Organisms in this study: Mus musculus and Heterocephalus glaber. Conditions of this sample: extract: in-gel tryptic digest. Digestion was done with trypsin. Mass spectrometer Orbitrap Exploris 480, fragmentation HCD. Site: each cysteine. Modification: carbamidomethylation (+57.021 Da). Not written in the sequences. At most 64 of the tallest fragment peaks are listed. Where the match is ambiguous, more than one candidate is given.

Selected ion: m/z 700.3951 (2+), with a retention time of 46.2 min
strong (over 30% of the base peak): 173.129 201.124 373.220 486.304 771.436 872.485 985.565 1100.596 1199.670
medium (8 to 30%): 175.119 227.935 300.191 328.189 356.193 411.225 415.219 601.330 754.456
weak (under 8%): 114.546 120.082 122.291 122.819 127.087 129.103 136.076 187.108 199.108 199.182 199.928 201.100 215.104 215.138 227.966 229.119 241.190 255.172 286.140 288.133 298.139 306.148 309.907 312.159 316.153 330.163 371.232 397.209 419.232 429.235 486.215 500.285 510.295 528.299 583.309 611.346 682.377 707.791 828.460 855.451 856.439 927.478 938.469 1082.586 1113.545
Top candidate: SLVDLTAVDIPTR - 99%
Modifications: none | Chemical formula: C61H106N16O21 | Calculated mass: 1398.7718 Da | Mass error: +2.7 ppm | Intensity explained: 83% | Bonds covered: 9 of 12
Annotated peaks:
175.119 → y_1
373.220 → y_3
486.304 → y_4
601.330 → y_5
771.436 → y_7
872.485 → y_8
985.565 → y_9
1100.596 → y_10
1199.670 → y_11
201.124 → b_2
300.191 → b_3
415.219 → b_4
528.299 → b_5
356.193 → y_3-NH3
855.451 → y_8-NH3
1082.586 → y_10-H2O
397.209 → b_4-H2O
510.295 → b_5-H2O
611.346 → b_6-H2O
682.377 → b_7-H2O
173.129 → a_2
187.108 → internal-VD-CO
199.108 → internal-PT
215.104 → internal-VD
215.138 → internal-LT
229.119 → internal-DL
286.140 → internal-AVD
328.189 → internal-LVD
330.163 → internal-DLT
429.235 → internal-VDLT